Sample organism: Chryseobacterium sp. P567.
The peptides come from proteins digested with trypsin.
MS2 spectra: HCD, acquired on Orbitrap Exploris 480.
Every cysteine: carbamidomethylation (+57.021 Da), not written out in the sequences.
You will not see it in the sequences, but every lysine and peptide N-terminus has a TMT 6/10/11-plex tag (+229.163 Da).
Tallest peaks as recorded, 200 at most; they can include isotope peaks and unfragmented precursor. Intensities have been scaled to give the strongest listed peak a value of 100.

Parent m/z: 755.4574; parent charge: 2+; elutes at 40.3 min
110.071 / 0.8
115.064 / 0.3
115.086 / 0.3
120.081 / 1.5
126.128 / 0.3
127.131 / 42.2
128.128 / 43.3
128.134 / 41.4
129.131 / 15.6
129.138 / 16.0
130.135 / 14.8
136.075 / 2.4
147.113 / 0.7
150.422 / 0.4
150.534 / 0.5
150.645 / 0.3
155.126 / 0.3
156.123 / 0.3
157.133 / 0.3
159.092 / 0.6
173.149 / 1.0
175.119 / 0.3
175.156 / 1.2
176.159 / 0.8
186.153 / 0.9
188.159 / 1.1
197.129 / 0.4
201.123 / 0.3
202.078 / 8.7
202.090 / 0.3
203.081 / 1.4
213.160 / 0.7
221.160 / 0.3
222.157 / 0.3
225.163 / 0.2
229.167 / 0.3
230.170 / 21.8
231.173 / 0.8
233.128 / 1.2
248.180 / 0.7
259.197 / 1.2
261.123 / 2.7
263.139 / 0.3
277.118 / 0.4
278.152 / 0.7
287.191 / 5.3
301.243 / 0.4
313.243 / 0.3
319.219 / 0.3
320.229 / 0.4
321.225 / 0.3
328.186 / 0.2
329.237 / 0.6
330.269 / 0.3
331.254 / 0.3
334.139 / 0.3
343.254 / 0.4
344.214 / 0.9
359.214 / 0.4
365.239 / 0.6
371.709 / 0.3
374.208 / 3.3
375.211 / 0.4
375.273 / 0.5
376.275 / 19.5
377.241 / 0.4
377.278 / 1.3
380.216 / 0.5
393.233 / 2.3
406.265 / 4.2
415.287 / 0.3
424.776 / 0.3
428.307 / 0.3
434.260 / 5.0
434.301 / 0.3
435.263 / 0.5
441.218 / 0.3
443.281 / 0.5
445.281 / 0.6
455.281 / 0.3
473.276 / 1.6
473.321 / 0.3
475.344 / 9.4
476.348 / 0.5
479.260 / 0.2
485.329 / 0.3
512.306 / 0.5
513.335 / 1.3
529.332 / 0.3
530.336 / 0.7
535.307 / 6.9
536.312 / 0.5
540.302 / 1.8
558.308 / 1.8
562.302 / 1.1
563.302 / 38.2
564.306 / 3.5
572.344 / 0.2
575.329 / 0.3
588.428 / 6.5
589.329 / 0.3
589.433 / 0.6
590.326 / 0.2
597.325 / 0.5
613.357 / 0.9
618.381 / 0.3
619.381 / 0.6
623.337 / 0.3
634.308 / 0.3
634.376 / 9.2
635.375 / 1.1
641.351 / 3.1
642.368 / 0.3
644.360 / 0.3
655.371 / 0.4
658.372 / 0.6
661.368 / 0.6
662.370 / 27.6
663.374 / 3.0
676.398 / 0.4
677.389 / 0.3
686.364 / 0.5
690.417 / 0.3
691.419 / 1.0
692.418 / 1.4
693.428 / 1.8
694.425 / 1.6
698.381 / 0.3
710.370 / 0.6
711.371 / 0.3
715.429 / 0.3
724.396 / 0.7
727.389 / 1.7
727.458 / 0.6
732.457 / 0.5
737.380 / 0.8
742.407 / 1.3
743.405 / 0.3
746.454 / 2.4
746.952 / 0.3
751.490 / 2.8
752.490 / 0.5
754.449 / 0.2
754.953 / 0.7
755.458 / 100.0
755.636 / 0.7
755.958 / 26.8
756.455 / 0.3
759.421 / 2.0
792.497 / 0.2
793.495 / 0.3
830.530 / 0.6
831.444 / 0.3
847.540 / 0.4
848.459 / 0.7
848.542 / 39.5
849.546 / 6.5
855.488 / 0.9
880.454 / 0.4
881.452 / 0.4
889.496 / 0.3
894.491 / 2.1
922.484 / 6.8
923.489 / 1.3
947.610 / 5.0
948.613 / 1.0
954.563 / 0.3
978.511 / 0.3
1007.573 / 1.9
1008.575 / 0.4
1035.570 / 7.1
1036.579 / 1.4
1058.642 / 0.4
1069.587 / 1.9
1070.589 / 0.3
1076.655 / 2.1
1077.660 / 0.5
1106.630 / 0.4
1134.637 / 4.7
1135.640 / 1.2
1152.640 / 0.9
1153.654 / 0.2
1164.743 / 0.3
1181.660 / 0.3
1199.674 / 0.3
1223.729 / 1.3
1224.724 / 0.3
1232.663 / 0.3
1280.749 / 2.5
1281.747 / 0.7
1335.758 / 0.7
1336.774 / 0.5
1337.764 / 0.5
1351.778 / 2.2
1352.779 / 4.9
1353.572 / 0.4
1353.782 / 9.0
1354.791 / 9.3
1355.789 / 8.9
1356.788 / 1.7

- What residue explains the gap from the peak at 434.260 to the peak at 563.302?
  Peak-to-peak difference 129.042; matches glutamate (E), residue mass 129.043.

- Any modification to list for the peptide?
  No.

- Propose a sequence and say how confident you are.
  - GFEVPYLVK	very high

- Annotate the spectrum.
    120.081 immonium F
  126.128 reporter ion
  127.131 reporter ion
  128.128 reporter ion
  128.134 reporter ion
  129.131 reporter ion
  129.138 reporter ion
  130.135 reporter ion
  136.075 immonium Y
  197.129 internal VP
  213.160 internal LV
  230.170 intact tag
  231.173 intact tag M+1
  233.128 internal PY-CO
  259.197 a(1)
  261.123 internal PY
  277.118 internal FE
  287.191 b(1)
  374.208 internal PYL
  375.211 internal PYL M+1
  376.275 y(1)
  377.278 y(1) M+1
  406.265 a(2)
  424.776 y(5)++
  434.260 b(2)
  435.263 b(2) M+1
  473.276 internal VPYL
  475.344 y(2)
  476.348 y(2) M+1
  535.307 a(3)
  536.312 a(3) M+1
  563.302 b(3)
  564.306 b(3) M+1
  588.428 y(3)
  589.433 y(3) M+1
  634.376 a(4)
  635.375 a(4) M+1
  644.360 b(4)-H2O
  662.370 b(4)
  663.374 b(4) M+1
  746.454 p-H2O++
  746.952 p-H2O++ M+1
  751.490 y(4)
  752.490 y(4) M+1
  755.458 p++
  755.958 p++ M+1
  756.455 p++ M+2
  759.421 b(5)
  848.542 y(5)
  849.546 y(5) M+1
  894.491 a(6)
  922.484 b(6)
  923.489 b(6) M+1
  947.610 y(6)
  948.613 y(6) M+1
  1007.573 a(7)
  1008.575 a(7) M+1
  1035.570 b(7)
  1036.579 b(7) M+1
  1058.642 y(7)-H2O
  1076.655 y(7)
  1077.660 y(7) M+1
  1134.637 b(8)
  1135.640 b(8) M+1
  1223.729 y(8)
  1224.724 y(8) M+1

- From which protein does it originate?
  S9 family peptidase (EU348_09810, A0A411DM74, Chryseobacterium indologenes), residues 629 to 637.

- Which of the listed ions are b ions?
  b1, b2, b3, b4, b5, b6, b7 and b8.

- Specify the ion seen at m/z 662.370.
  m/z 662.370: b(4), the first 4 residues (GFEV), charge 1+.